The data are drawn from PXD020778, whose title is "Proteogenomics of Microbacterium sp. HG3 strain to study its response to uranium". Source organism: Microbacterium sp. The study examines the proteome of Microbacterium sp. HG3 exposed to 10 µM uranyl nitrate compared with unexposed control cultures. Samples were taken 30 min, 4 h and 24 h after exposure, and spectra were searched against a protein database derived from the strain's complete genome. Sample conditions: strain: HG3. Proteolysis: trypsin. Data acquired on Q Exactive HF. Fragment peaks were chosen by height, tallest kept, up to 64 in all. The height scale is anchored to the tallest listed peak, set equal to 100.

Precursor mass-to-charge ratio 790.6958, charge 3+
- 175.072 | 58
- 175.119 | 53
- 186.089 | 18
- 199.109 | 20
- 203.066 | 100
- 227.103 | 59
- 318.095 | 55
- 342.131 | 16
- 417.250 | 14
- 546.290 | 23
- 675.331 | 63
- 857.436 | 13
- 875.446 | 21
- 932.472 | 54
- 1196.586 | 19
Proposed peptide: SDDPEYPRVDTYGSLEELER 90%
Chemical formula: C101H152N26O40; Calculated monoisotopic mass: 2369.0659 Da; Precursor error: -0.1 ppm; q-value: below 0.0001
Assignments: a2+ (175.072), y1+ (175.119), int(PE-CO) (199.109), b2+ (203.066), int(PE) (227.103), b3+ (318.095), int(DPE) (342.131), y3+ (417.250), y4+ (546.290), y5+ (675.331), y7-H2O+ (857.436), y7+ (875.446), y8+ (932.472), y10+ (1196.586)